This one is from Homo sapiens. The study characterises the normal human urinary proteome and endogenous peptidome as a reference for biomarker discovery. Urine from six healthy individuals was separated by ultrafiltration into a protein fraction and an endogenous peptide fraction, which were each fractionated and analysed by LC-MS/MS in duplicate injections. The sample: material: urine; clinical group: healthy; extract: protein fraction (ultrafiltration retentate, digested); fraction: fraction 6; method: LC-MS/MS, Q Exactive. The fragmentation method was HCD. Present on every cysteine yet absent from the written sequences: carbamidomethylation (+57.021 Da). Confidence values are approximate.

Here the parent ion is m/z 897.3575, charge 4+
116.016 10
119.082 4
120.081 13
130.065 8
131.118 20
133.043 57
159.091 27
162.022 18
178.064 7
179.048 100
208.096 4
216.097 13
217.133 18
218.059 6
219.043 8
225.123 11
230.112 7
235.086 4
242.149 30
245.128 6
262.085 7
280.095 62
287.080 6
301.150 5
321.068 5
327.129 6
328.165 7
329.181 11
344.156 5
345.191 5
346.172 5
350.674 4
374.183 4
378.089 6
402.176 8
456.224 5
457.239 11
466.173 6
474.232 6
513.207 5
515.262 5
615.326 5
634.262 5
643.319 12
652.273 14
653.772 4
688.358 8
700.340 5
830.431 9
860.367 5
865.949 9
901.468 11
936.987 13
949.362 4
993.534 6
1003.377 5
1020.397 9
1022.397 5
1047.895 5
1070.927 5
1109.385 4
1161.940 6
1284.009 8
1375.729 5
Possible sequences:
1. LQSGAWGCCPFTQAVCCEDHIHCCPAGFTC: 0.90
Mods: only the fixed ones; Chemical formula: C148H216N44O47S7; Theoretical neutral mass: 3585.3909 Da; Error: +2.8 ppm; Intensity explained: 70%; Source protein: Progranulin (GRN, P28799); Residues: 299-328; Species: Homo sapiens; Precursor neutral mass: 3585.401 Da; Order taken from the database: L1-Q2, G4-A5, P10-F11, T12-I21, H22-C24, P25-F28
Matched peaks: 179.048 is y1, 280.095 is y2, 133.043 is imm(C(cam)), 242.149 is b2, 159.091 is imm(W), 217.133 is internal PF-CO, 652.273 is y6, 120.081 is imm(F), 216.097 is internal QS, 643.319 is b6, 457.239 is b5, 225.123 is b2-NH3, 329.181 is b3, 1020.397 is b9, 402.176 is internal SGAW, 1284.009 is y21++, 230.112 is internal TQ, 262.085 is y2-H2O, 245.128 is internal PF, 474.232 is internal PFTQ, 466.173 is y4-H2O, 1161.940 is y19++, 218.059 is internal GC, 378.089 is internal GCC, 301.150 is internal TQA, 700.340 is b7, 321.068 is internal CC, 860.367 is b8, 634.262 is y6-H2O, 1003.377 is b9-NH3, 344.156 is internal QSGA, 615.326 is a6, 1109.385 is y9